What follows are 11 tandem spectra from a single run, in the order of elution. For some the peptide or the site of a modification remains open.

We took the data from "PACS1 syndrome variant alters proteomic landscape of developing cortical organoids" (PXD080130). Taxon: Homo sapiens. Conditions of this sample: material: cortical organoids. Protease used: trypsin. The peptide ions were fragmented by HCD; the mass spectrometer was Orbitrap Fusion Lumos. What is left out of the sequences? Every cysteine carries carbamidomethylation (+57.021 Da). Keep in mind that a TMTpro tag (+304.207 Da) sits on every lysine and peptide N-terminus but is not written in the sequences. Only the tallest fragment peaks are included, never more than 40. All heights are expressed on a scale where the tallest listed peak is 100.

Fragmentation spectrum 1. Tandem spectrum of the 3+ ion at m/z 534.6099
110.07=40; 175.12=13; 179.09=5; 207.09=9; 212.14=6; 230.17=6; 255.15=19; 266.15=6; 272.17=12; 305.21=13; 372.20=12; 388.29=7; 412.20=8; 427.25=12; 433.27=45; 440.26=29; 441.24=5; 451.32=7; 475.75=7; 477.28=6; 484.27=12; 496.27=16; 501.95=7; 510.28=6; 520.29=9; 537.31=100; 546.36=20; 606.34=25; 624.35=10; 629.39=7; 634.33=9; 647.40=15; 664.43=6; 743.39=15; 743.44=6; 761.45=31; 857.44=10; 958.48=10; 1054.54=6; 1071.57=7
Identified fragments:
m/z 175.12: y1 +R
m/z 272.17: y2 +P
m/z 440.26: y4 +PA
m/z 537.31: y5 +P
m/z 433.27: b1 +Q
m/z 546.36: b2 +L
m/z 647.40: b3 +T
m/z 761.45: b4 +N
m/z 255.15: y2-NH3
m/z 520.29: y5-NH3
m/z 606.34: y6-H3PO4
m/z 743.39: y7-H3PO4
m/z 372.20: y7-H3PO4(2+)
m/z 857.44: y8-H3PO4
m/z 958.48: y9-H3PO4
m/z 1071.57: y10-H3PO4
m/z 629.39: b3-H2O
m/z 743.44: b4-H2O
m/z 441.24: b5-NH3(2+)
m/z 484.27: b6-H3PO4(2+)
m/z 501.95: precursor-H3PO4(3+)
m/z 266.15: internal PPA
m/z 110.07: imm. H
m/z 305.21: intact tag
Peptide: QLTNHS[+79.9663]PPAPR (confidence 99%)
Elemental formula: C60[13C]7H110N19[15N]2O22P
From protein: Regulating synaptic membrane exocytosis protein 1 (RIMS1, Q86UR5)
Taxon: Homo sapiens
Neutral mass: 1600.808 Da

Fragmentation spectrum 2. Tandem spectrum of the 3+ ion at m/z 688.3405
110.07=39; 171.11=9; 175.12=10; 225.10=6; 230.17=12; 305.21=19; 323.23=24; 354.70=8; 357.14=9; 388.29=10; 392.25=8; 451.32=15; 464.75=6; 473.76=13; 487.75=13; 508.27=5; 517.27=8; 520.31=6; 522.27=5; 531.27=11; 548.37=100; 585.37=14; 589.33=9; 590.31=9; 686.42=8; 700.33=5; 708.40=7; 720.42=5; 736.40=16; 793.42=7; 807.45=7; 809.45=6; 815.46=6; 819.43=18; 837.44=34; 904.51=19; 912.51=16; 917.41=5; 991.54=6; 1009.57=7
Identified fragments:
m/z 451.32: y1 +K
m/z 548.37: y2 +P
m/z 720.42: y4 +GD
m/z 807.45: y5 +S
m/z 904.51: y6 +P
m/z 991.54: y7 +S
m/z 392.25: b1 +S
m/z 520.31: b2 +Q
m/z 589.33: b3-H3PO4
m/z 736.40: b4-H3PO4
m/z 837.44: b5-H3PO4
m/z 917.41: b5-H2O
m/z 487.75: b6-H3PO4(2+)
m/z 531.27: b7-H3PO4(2+)
m/z 225.10: internal HS
m/z 357.14: internal PSGD
m/z 110.07: imm. H
m/z 305.21: intact tag
Peptide: SQS[+79.9663]FTHSPSGDPK (confidence 90%); or SQSFT[+79.9663]HSPSGDPK (confidence 5%)
The fragments leave the site open.
Elemental formula: C74[13C]14H138N19[15N]4O31P
From protein: Centrosomal protein of 170 kDa protein B (CEP170B, Q9Y4F5)
Taxon: Homo sapiens
Neutral mass: 2062.000 Da

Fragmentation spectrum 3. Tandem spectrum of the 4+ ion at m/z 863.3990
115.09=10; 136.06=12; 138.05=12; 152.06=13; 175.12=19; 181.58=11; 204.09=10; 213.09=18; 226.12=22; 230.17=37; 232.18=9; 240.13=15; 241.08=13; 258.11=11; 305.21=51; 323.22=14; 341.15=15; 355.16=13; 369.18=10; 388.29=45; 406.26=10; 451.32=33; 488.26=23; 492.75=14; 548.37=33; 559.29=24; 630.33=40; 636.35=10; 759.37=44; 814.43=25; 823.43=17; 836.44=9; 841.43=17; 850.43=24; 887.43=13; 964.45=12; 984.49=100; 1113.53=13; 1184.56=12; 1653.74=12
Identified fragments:
m/z 175.12: y1 +R
m/z 488.26: y5
m/z 559.29: y6 +A
m/z 630.33: y7 +A
m/z 759.37: y8 +E
m/z 887.43: y9 +Q
m/z 984.49: y10 +P
m/z 492.75: y10(2+)
m/z 1113.53: y11 +E
m/z 1184.56: y12 +A
m/z 1653.74: y16
m/z 406.26: b1 +T
m/z 636.35: b3 +TE
m/z 964.45: b7-H3PO4
m/z 850.43: b11-H3PO4(2+)
m/z 213.09: internal PD
m/z 226.12: internal PQ
m/z 258.11: internal QE
m/z 341.15: internal PDQ
m/z 355.16: internal EPQ
m/z 305.21: intact tag
Peptide: TTES[+79.9663]GSDSESKPDQEAEPQEAAGAQGR (confidence 55%); or TTESGS[+79.9663]DSESKPDQEAEPQEAAGAQGR (confidence 25%); or TTESGSDSES[+79.9663]KPDQEAEPQEAAGAQGR (confidence 5%); or TTESGSDS[+79.9663]ESKPDQEAEPQEAAGAQGR (confidence 5%)
The fragments leave the site open.
From protein: Band 4.1-like protein 3 (EPB41L3, Q9Y2J2)
Taxon: Homo sapiens
Neutral mass: 3449.567 Da

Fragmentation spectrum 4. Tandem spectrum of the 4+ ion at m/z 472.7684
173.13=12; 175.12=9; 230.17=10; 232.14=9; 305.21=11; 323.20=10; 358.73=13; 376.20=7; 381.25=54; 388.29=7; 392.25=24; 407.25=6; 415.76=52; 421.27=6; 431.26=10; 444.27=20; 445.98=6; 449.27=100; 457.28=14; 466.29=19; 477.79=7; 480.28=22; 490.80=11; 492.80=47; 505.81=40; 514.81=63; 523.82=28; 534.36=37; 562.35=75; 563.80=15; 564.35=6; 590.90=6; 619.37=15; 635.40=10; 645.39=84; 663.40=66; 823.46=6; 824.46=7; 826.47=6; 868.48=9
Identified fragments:
m/z 175.12: y1 +R
m/z 232.14: y2 +G
m/z 381.25: y4(2+) +PK
m/z 563.80: y7(2+) +PTS[+79.9663]
m/z 376.20: y7(3+)
m/z 392.25: b1 +S
m/z 449.27: b2 +G
m/z 562.35: b3 +L
m/z 663.40: b4 +T
m/z 415.76: y5-H3PO4(2+)
m/z 466.29: y6-H3PO4(2+)
m/z 514.81: y7-H3PO4(2+)
m/z 564.35: y8-H3PO4(2+)
m/z 431.26: b2-H2O
m/z 645.39: b4-H2O
m/z 421.27: a2
m/z 534.36: a3
m/z 635.40: a4
m/z 305.21: intact tag
Peptide: SGLTVPTS[+79.9663]PKGR (confidence 98%)
Elemental formula: C67[13C]14H141N18[15N]4O26P
From protein: Programmed cell death protein 4 (PDCD4, Q53EL6)
Taxon: Homo sapiens
Neutral mass: 1887.044 Da

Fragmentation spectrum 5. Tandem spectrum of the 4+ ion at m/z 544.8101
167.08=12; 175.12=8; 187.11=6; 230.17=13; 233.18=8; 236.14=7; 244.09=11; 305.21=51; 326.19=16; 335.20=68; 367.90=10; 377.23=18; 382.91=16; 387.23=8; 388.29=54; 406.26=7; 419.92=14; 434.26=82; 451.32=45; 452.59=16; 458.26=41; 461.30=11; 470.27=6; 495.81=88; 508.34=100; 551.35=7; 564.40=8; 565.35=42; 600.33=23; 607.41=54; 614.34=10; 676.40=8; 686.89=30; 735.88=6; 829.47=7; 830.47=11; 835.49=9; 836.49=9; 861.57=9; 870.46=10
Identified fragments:
m/z 451.32: y1 +K
m/z 508.34: y2 +G
m/z 607.41: y3 +V
m/z 434.26: b1 +E
m/z 614.34: b5(2+)
m/z 735.88: b7(2+) +QD
m/z 600.33: b3-H3PO4
m/z 565.35: b5-H3PO4(2+)
m/z 686.89: b7-H3PO4(2+)
m/z 406.26: a1
m/z 244.09: internal QD
m/z 676.40: internal KQD
m/z 305.21: intact tag
Peptide: EPS[+79.9663]PKQDVVGK (confidence 99%)
Elemental formula: C75[13C]21H162N17[15N]6O30P
From protein: MYND-type zinc finger-containing chromatin reader ZMYND8 (ZMYND8, Q9ULU4)
Taxon: Homo sapiens
Neutral mass: 2175.211 Da

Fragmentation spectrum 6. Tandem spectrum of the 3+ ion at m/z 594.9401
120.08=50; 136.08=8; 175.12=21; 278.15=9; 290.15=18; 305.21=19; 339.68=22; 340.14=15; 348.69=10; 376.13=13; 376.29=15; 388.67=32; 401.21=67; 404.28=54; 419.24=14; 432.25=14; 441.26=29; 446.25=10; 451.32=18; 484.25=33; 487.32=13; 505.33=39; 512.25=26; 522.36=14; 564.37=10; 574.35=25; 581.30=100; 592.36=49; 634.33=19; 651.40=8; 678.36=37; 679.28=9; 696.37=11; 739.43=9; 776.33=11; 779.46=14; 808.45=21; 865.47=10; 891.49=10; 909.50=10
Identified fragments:
m/z 175.12: y1 +R
m/z 401.21: y3 +PE
m/z 679.28: y5 +PT[+79.9663]
m/z 340.14: y5(2+)
m/z 776.33: y6 +P
m/z 388.67: y6(2+)
m/z 404.28: b1 +V
m/z 505.33: b2 +T
m/z 592.36: b3 +S
m/z 739.43: b4 +F
m/z 484.25: y4-H3PO4
m/z 581.30: y5-H3PO4
m/z 678.36: y6-H3PO4
m/z 339.68: y6-H3PO4(2+)
m/z 487.32: b2-H2O
m/z 574.35: b3-H2O
m/z 808.45: b5-H2O
m/z 909.50: b6-H3PO4
m/z 376.29: a1
m/z 564.37: a3
m/z 376.13: internal T[+79.9663]PP
m/z 120.08: imm. F
m/z 305.21: intact tag
Peptide: VTSFST[+79.9663]PPT[+79.9663]PER (confidence 65%); or VTSFS[+79.9663]TPPT[+79.9663]PER (confidence 35%)
The fragments leave the site open.
From protein: Uncharacterized protein KIAA0930 (KIAA0930, Q6ICG6)
Taxon: Homo sapiens
Neutral mass: 1781.798 Da

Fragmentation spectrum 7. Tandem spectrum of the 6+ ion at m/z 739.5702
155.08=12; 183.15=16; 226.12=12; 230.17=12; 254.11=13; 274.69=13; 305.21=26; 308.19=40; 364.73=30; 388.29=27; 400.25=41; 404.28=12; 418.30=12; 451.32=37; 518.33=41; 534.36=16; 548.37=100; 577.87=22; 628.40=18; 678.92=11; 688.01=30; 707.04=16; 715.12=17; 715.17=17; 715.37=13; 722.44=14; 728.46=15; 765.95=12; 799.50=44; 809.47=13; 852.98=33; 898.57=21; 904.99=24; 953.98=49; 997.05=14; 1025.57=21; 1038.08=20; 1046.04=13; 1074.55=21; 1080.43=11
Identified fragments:
m/z 451.32: y1 +K
m/z 548.37: y2 +P
m/z 274.69: y2(2+)
m/z 534.36: y4(2+) +SK
m/z 577.87: y5(2+) +S
m/z 628.40: y6(2+) +T
m/z 678.92: y7(2+) +T
m/z 722.44: y8(2+) +S
m/z 765.95: y9(2+) +S
m/z 809.47: y10(2+) +S
m/z 852.98: y11(2+) +S
m/z 1038.08: y15(2+)
m/z 404.28: b1 +V
m/z 518.33: b3 +GG
m/z 728.46: b5 +PL
m/z 799.50: b6 +A
m/z 898.57: b7 +V
m/z 953.98: b16(2+)
m/z 1046.04: b18(2+) +LA
m/z 1074.55: b19(2+) +G
m/z 904.99: b16-H3PO4(2+)
m/z 997.05: b18-H3PO4(2+)
m/z 1025.57: b19-H3PO4(2+)
m/z 155.08: internal GP
m/z 226.12: internal AGP
m/z 305.21: intact tag
Peptide: VGGPLAVLGPS[+79.9663]RSSEDLAGPLPSSVSSSSTTSSKPK (confidence 35%); or VGGPLAVLGPSRSS[+79.9663]EDLAGPLPSSVSSSSTTSSKPK (confidence 35%); or VGGPLAVLGPSRS[+79.9663]SEDLAGPLPSSVSSSSTTSSKPK (confidence 30%)
The fragments leave the site open.
From protein: SH2B adapter protein 1 (SH2B1, Q9NRF2)
Taxon: Homo sapiens
Neutral mass: 4431.378 Da

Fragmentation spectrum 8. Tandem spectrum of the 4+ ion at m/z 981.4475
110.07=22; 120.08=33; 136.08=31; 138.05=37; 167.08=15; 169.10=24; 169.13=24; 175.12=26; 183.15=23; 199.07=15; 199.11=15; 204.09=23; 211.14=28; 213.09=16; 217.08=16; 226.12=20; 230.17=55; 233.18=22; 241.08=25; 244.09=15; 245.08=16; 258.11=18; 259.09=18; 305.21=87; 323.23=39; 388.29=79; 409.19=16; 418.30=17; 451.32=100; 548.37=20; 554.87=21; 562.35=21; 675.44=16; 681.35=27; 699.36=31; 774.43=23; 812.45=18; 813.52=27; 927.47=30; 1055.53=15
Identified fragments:
m/z 175.12: y1 +R
m/z 409.19: y3 +M[+15.9949]S
m/z 699.36: b4
m/z 812.45: b5 +L
m/z 927.47: b6 +D
m/z 1055.53: b7 +Q
m/z 681.35: b4-H2O
m/z 774.43: internal PDEK
m/z 120.08: imm. F
m/z 136.08: imm. Y
m/z 305.21: intact tag
Peptide: GYSSLDQS[+79.9663]PDEKPLVALDTDSDDDFDM[+15.9949]SR (confidence 35%); or GYSSLDQSPDEKPLVALDTDS[+79.9663]DDDFDM[+15.9949]SR (confidence 15%); or GYSSLDQSPDEKPLVALDT[+79.9663]DSDDDFDM[+15.9949]SR (confidence 5%)
The fragments leave the site open.
Neutral mass: 3921.761 Da

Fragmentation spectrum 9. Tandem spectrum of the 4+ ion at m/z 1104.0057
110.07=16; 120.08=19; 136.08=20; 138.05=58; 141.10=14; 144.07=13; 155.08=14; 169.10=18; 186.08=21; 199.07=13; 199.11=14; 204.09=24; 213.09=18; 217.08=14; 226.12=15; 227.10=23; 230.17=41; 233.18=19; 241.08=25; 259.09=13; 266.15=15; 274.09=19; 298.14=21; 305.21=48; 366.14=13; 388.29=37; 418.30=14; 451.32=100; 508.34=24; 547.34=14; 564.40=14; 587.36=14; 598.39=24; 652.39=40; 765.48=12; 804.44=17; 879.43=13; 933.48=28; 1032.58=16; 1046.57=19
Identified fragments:
m/z 451.32: y1 +K
m/z 508.34: y2 +G
m/z 652.39: y4 +GS
m/z 765.48: y5 +L
m/z 418.30: b1 +I
m/z 547.34: b2 +E
m/z 804.44: b4 +EQ
m/z 933.48: b5 +E
m/z 1046.57: b6 +L
m/z 298.14: internal PAE
m/z 305.21: intact tag
Peptide: IEEQELS[+79.9663]ENTS[+79.9663]LPAEEANGSLSEEEANGPELGSGK (confidence 15%); or IEEQELS[+79.9663]ENTSLPAEEANGS[+79.9663]LSEEEANGPELGSGK (confidence 15%); or IEEQELS[+79.9663]ENTSLPAEEANGSLS[+79.9663]EEEANGPELGSGK (confidence 15%); or IEEQELS[+79.9663]ENT[+79.9663]SLPAEEANGSLSEEEANGPELGSGK (confidence 10%)
The fragments leave the site open.
Neutral mass: 4411.994 Da

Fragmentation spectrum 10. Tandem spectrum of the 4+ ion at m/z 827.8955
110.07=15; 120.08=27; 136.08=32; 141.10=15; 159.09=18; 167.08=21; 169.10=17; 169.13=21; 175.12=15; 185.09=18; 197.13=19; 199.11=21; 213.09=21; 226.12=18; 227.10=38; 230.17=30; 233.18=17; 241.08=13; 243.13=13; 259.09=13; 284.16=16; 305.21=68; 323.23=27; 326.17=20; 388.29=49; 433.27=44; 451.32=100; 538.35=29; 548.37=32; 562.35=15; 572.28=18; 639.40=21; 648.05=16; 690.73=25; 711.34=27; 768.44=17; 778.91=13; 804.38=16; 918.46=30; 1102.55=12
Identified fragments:
m/z 451.32: y1 +K
m/z 538.35: y2 +S
m/z 639.40: y3 +T
m/z 768.44: y4 +E
m/z 711.34: b9(2+)
m/z 804.38: b10(2+) +W
m/z 572.28: b7-H2O(2+)
m/z 326.17: internal PEV
m/z 120.08: imm. F
m/z 136.08: imm. Y
m/z 159.09: imm. W
m/z 305.21: intact tag
Peptide: RDSFIGT[+79.9663]PYWM[+15.9949]APEVVMCETSK (confidence 40%); or RDSFIGTPY[+79.9663]WMAPEVVM[+15.9949]CETSK (confidence 35%); or RDSFIGTPY[+79.9663]WM[+15.9949]APEVVMCETSK (confidence 15%)
The fragments leave the site open.
From protein: STE20-like serine/threonine-protein kinase (SLK, Q9H2G2)
Taxon: Homo sapiens
Neutral mass: 3307.553 Da

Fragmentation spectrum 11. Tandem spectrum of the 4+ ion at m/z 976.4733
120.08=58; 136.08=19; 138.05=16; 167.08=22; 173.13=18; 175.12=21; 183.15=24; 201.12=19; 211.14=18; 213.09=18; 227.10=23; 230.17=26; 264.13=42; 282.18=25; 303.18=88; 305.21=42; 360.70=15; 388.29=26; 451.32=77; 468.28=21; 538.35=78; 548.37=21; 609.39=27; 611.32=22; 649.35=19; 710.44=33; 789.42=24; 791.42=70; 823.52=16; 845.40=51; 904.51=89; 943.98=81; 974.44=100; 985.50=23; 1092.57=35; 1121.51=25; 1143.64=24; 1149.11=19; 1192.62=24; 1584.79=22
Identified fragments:
m/z 175.12: y1 +R
m/z 303.18: y2 +Q
m/z 1143.64: y10
m/z 789.42: y13(2+) +RYD
m/z 943.98: y16(2+) +PPD
m/z 468.28: b1 +Y
m/z 845.40: b4 +FDD
m/z 974.44: b5 +E
m/z 1121.51: b6 +F
m/z 985.50: y17-H3PO4(2+)
m/z 1092.57: y19-H3PO4(2+)
m/z 1149.11: y20-H3PO4(2+)
m/z 1192.62: y21-H3PO4(2+)
m/z 173.13: internal SI-CO
m/z 201.12: internal SI
m/z 213.09: internal PD
m/z 120.08: imm. F
m/z 136.08: imm. Y
m/z 305.21: intact tag
Peptide: YFDDEFTAQSITIT[+79.9663]PPDRYDSLGLLELDQR (confidence 85%)
Elemental formula: C165[13C]7H262N39[15N]2O60P
From protein: RAC-beta serine/threonine-protein kinase (AKT2, P31751)
Taxon: Homo sapiens
Neutral mass: 3901.864 Da